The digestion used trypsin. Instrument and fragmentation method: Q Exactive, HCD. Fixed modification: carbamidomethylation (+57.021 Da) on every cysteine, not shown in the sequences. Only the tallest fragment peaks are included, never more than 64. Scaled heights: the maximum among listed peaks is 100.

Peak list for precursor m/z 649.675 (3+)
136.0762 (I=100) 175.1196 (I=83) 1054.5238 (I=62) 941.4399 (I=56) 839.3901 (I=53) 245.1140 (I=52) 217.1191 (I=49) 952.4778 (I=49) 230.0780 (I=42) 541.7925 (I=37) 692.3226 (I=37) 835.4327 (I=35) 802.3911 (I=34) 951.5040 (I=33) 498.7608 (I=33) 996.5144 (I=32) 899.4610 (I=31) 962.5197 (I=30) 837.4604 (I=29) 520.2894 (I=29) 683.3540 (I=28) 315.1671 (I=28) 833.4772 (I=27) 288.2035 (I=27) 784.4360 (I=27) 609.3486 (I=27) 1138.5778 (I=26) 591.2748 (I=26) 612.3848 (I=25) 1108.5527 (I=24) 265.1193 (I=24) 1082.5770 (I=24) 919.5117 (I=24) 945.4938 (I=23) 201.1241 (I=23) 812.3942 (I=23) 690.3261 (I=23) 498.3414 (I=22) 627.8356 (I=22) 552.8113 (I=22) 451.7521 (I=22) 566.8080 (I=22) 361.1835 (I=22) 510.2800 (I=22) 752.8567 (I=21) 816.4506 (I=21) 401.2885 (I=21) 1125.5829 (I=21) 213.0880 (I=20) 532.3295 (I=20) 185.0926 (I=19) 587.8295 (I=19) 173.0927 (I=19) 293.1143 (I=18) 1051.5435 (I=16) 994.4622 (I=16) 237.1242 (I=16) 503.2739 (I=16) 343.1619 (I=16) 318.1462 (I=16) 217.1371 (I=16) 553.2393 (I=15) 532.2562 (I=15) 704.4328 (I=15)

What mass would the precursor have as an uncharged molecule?
1946.003 Da. Working: subtract the proton mass 1.00728 from the m/z, then multiply by 3.

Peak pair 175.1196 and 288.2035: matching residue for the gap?
The step is 113.0839; leucine or isoleucine (L/I) has residue mass 113.0841 and matches it.

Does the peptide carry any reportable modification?
No.

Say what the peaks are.
m/z 175.1196: y1 +R
m/z 288.2035: y2 +I
m/z 401.2885: y3 +I
m/z 498.3414: y4 +P
m/z 612.3848: y5 +N
m/z 784.4360: y7 +GD
m/z 899.4610: y8 +D
m/z 996.5144: y9 +P
m/z 498.7608: y9^2+
m/z 945.4938: y17^2+
m/z 510.2800: b5
m/z 609.3486: b6 +V
m/z 837.4604: b8 +LD
m/z 951.5040: b9 +N
m/z 343.1619: internal LDN

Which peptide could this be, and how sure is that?
GRPAQVLDNPDGDNPIIR
Est. probability: 0.99

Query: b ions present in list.
b5, b6, b8 and b9.

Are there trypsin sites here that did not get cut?
No missed cleavages.